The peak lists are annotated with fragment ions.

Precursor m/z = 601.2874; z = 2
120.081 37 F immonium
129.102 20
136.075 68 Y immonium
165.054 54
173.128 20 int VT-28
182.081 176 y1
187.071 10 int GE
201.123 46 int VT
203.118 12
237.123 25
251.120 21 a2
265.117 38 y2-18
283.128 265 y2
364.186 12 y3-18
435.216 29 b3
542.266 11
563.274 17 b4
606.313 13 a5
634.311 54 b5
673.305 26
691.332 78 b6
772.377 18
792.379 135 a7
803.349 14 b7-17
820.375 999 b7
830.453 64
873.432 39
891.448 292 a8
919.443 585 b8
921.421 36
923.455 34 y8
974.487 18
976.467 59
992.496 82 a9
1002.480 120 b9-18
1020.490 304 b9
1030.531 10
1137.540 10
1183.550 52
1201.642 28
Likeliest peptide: FMRQAGEVTY
ID confidence: confident
Not ruled out: -
Formula: C53H80N14O16S; Explained intensity: 88%; Observed mass: 1200.560 Da; Order taken from the database: F1-M2

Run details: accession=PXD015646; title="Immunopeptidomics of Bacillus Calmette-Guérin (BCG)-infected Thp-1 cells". The study looks for mycobacterial peptides presented by HLA molecules on THP-1 macrophages infected with BCG, to find new tuberculosis vaccine antigens. HLA class I (W6/32) peptides were eluted from infected cells under several conditions (live or heat-killed BCG, with or without IFN-gamma plus anti-IL10, harvested at 1 or 7 days). Each sample was split into two HPLC fraction pools. The sample: organism: Homo sapiens infected with Mycobacterium bovis BCG; strain: THP-1; material: macrophage-like cells (PMA-differentiated); treatment: infection with BCG-GFP; extract: HLA class I-bound peptides (W6/32 immunoprecipitation); fraction: pooled odd HPLC fractions. Undigested sample; no protease applied. The peptides were measured on Orbitrap Fusion Lumos.